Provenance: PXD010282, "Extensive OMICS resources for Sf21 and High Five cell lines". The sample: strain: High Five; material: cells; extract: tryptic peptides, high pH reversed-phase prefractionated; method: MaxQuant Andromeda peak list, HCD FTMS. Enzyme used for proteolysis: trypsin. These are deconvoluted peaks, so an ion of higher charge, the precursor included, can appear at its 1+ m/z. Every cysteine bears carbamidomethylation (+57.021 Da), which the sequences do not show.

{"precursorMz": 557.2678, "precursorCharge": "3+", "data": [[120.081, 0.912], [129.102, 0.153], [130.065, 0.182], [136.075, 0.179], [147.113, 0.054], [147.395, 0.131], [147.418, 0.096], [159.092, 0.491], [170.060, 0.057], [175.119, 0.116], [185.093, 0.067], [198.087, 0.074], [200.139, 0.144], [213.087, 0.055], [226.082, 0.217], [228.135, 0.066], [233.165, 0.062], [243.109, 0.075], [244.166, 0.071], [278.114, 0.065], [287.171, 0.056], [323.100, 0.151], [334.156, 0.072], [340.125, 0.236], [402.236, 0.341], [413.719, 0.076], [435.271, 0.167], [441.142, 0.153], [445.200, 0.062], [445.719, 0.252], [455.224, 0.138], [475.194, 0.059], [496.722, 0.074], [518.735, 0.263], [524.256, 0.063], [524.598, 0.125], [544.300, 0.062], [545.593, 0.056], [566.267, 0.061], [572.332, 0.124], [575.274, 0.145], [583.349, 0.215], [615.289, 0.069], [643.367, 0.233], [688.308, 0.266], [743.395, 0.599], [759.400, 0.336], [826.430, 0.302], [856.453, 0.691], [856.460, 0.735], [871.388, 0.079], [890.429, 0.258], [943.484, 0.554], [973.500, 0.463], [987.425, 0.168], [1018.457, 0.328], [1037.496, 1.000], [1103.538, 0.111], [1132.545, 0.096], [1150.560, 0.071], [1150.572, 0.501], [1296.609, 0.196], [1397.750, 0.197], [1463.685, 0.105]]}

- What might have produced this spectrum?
  QNNYLFM(ox)GNHIFR (very strong, 99%)

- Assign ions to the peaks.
  120.08 -> immonium F | 136.08 -> immonium Y | 175.12 -> y1 | 226.08 -> b2-17 | 243.11 -> b2 | 340.13 -> b3-17 | 413.72 -> y7-64^2+ | 435.27 -> y3 | 445.72 -> y7^2+ | 572.33 -> y4 | 615.29 -> b5-18 | 743.40 -> y6 | 826.43 -> y7-64 | 890.43 -> y7 | 973.50 -> y8-64 | 1037.50 -> y8 | 1150.57 -> y9 | 1296.61 -> y10-17

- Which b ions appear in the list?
  b2.

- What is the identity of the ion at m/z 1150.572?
  mz=1150.572; ion=y9; description=the last 9 residues (LFMGNHIFR), charge 1+

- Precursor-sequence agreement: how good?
  With a calculated m/z of 557.2683, the error comes to -0.9 ppm.